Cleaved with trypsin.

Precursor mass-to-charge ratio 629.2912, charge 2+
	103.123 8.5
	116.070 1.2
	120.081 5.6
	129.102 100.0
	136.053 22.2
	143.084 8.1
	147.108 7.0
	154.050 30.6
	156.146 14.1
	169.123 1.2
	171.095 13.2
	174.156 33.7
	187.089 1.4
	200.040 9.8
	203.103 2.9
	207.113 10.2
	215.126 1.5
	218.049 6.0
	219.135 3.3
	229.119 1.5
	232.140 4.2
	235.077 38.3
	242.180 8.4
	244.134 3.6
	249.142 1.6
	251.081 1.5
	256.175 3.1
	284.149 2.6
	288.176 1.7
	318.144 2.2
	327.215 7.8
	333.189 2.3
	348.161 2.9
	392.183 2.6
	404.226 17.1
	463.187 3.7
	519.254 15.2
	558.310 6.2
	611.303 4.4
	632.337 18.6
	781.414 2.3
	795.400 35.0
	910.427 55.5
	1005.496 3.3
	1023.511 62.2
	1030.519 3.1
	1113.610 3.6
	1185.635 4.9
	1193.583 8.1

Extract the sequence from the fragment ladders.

Precursor m/z 629.2912 at 2+ works out to 1256.568 Da neutral mass.

y ladder from the C-terminus, baseline water + proton = 19.018:
y2 232.140: +213.122 = a gap that may be G + R, or N + V (this step gives no order)
y3 333.189: +101.049 = T
y4 404.226: +71.037 = A
y5 519.254: +115.028 = D
y6 632.337: +113.083 = L/I
y7 795.400: +163.063 = Y
y8 910.427: +115.027 = D
y9 1023.511: +113.084 = L/I
Difference between MH+ and the last y ion: 234.06 = a gap that may be C + M, or M(+15.99) + S (this step gives no order)

Beginning at a proton (1.007), read the b ions from the N-terminus:
b2 235.077: +234.070 = a gap that may be M(+15.99) + S (this step gives no order)
b3 348.161: +113.084 = L/I
b4 463.187: +115.026 = D

Sequence with mass gaps: [234.070]LDYLDAT[213.122]. L stands for leucine or isoleucine, which have the same mass.

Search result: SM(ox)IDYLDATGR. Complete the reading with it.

Gap 234.070 -> SM(ox) (234.067)
Gap 213.122 -> GR (213.123)
Peptide mass: 1256.571 Da (calculated).

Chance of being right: 99%
Ion assignments:
1023.511,y9
910.427,y8
235.077,b2
795.400,y7
632.337,y6
404.226,y4
519.254,y5
232.140,y2
463.187,b4
1005.496,y9-H2O
348.161,b3
392.183,internal IDY
333.189,y3
229.119,internal ID